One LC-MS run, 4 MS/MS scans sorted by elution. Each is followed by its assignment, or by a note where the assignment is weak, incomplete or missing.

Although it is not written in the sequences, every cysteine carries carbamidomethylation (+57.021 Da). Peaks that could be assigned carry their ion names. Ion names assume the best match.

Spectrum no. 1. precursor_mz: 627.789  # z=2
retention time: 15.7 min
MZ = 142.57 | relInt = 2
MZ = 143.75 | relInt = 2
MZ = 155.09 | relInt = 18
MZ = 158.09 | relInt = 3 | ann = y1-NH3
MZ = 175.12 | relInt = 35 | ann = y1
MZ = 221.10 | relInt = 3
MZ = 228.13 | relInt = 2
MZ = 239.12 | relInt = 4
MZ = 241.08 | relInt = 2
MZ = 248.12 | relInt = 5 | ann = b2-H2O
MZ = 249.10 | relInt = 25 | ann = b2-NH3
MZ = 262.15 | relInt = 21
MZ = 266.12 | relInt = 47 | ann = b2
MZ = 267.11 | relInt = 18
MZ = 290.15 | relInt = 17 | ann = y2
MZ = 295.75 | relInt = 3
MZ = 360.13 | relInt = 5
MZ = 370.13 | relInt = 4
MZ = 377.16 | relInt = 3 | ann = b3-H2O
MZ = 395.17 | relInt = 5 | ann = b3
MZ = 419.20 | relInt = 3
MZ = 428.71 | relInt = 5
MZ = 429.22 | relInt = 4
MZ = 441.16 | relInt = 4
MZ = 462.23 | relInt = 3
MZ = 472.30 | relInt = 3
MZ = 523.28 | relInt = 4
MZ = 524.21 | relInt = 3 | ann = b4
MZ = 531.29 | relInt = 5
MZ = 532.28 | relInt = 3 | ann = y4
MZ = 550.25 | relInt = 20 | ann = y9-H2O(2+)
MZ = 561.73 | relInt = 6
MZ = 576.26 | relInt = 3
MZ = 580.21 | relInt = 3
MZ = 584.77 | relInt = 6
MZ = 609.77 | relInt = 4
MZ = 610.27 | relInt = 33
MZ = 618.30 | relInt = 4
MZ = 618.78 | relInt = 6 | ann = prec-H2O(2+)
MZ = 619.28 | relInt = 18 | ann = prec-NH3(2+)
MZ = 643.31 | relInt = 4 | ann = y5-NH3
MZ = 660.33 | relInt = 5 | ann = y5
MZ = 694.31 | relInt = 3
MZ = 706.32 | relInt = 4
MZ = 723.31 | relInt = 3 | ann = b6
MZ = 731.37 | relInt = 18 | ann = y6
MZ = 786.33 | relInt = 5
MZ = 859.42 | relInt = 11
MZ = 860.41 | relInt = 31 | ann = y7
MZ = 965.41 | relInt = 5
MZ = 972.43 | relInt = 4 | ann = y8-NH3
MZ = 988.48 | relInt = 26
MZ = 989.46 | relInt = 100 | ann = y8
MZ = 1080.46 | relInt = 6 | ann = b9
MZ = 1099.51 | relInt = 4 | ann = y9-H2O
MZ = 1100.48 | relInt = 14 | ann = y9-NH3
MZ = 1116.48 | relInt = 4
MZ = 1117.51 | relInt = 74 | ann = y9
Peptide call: HQEEAQLQ[+0.9840]DR [probable]
PTMs: deamidation on Q8; Order not shown by the fragments: L7-Q8

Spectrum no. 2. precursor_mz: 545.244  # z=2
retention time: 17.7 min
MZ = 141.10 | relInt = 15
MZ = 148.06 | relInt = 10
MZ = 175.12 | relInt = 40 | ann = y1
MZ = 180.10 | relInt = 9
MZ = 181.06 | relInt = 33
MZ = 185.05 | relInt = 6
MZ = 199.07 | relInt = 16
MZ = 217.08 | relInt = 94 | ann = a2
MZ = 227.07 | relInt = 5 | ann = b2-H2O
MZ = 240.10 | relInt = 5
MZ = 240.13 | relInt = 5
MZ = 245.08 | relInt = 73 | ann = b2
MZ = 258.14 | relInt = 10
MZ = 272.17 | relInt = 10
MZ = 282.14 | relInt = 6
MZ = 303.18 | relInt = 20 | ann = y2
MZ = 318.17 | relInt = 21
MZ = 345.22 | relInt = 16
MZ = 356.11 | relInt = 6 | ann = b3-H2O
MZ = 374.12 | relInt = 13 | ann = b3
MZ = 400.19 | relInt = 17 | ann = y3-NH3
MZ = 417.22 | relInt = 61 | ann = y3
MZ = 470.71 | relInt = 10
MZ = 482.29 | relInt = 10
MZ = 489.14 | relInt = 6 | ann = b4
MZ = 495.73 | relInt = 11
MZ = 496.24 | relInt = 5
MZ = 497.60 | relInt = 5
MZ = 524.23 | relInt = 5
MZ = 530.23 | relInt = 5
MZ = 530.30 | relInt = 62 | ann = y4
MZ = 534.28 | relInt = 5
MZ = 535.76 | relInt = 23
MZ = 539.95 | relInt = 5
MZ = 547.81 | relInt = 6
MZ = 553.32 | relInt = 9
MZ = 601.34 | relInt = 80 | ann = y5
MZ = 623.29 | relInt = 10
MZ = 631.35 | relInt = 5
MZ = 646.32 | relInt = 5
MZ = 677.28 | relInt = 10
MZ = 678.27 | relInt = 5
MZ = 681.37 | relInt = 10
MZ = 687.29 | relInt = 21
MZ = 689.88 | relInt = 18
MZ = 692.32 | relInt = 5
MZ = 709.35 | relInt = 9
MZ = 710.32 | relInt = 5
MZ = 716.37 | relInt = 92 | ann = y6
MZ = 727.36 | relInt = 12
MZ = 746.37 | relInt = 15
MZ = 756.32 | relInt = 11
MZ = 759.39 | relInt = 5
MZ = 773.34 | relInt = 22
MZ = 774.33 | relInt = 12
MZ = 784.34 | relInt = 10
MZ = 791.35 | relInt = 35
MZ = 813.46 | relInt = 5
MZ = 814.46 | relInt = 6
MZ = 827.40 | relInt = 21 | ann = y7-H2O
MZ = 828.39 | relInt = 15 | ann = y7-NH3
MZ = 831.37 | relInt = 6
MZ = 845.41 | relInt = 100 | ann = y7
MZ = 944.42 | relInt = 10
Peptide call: DQ[+0.9840]EDALNQR [confident]
PTMs: deamidation on Q2; Order not shown by the fragments: D1-Q2

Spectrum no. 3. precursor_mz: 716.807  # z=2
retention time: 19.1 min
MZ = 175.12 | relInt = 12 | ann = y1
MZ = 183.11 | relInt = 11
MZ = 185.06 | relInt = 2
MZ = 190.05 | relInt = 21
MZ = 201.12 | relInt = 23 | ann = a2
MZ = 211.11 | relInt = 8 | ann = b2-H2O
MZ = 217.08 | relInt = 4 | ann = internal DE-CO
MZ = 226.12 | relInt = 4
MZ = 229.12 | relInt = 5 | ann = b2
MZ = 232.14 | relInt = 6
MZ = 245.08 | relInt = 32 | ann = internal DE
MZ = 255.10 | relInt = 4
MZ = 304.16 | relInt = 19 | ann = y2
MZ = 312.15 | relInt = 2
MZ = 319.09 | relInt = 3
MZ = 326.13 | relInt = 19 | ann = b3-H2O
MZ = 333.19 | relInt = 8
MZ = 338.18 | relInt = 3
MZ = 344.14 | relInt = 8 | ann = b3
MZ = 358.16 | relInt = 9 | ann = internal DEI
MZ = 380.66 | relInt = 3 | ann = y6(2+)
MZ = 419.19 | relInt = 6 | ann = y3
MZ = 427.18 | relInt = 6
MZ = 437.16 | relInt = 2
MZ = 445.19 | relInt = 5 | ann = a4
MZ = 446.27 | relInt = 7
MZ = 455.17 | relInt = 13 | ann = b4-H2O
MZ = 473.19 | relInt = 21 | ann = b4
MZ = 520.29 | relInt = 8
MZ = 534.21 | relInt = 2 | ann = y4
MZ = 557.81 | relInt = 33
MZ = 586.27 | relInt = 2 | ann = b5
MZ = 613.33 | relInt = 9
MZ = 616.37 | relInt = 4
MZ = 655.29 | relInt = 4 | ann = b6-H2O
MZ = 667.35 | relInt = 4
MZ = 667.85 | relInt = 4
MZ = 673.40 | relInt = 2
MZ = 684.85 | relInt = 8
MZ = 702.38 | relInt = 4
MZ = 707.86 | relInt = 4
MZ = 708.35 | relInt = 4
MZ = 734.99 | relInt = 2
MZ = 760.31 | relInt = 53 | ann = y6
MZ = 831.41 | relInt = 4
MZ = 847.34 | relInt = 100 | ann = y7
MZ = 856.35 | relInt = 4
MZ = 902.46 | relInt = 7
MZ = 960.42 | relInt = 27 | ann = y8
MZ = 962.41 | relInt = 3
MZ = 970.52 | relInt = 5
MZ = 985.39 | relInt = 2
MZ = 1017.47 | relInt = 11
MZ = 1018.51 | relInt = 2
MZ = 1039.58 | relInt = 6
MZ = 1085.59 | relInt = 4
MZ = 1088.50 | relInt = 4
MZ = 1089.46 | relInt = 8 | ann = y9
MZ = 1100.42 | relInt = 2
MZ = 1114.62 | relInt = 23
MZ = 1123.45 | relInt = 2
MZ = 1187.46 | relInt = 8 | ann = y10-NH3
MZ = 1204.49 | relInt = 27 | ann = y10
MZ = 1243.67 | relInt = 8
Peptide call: EVDEISPEDDQ[+0.9840]R [confident]
PTMs: deamidation on Q11; Order not shown by the fragments: E1-V2, P7-E8

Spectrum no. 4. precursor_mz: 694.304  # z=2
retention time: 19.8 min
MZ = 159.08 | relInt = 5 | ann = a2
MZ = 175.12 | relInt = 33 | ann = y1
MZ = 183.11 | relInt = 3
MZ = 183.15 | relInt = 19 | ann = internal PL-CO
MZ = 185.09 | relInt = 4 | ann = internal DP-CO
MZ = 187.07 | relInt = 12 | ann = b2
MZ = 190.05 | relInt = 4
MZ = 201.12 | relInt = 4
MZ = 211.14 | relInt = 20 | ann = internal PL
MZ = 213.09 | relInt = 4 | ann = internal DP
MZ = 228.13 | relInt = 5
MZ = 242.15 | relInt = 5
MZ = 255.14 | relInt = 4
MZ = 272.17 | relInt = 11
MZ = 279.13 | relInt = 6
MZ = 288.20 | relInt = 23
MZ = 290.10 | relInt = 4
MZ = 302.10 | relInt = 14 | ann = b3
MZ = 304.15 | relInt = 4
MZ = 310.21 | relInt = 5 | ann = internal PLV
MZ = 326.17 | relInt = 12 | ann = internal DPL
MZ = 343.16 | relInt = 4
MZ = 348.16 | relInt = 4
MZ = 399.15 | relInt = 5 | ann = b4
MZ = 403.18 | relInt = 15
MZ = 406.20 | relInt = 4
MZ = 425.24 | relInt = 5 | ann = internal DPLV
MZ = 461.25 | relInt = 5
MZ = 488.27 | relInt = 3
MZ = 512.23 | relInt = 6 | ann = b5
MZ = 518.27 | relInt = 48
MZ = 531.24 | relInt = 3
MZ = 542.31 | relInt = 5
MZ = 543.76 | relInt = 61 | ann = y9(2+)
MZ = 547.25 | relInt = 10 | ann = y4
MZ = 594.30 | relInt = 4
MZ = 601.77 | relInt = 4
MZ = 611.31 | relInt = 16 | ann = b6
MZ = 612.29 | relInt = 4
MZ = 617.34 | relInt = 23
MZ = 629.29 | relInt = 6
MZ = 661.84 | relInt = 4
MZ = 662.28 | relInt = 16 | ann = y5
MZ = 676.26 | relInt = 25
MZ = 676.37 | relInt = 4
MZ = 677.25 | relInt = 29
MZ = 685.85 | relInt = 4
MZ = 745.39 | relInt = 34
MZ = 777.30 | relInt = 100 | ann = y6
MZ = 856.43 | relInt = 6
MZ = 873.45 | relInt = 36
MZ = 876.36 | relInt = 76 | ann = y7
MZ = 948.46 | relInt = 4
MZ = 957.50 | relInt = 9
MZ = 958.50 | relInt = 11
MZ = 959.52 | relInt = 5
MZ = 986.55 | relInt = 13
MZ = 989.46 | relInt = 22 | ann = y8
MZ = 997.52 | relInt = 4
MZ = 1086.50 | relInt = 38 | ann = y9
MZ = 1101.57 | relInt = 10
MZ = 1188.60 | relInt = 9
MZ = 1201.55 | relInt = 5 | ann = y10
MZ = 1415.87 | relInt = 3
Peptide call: GEDPLVDDQ[+0.9840]NER [likely] or GEDPLVDDQN[+0.9840]ER [unlikely]
The site of the modification is ambiguous.

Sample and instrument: Biological source: Homo sapiens. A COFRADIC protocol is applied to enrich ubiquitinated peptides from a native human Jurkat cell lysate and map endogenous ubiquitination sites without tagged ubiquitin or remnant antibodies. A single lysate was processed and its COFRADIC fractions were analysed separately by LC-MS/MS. Protein amino groups acetylated, ubiquitin removed by USP2 catalytic core, freed lysine amines chemically tagged; ubiquitinated peptides isolated by COFRADIC fractionation; LC-MS/MS on Q Exactive. Sample conditions: run type: fraction series; strain: Jurkat; material: cell lysate; extract: ubiquitinated peptides (COFRADIC enrichment); method: Q Exactive. Digestion: trypsin. MS/MS fragmentation: HCD.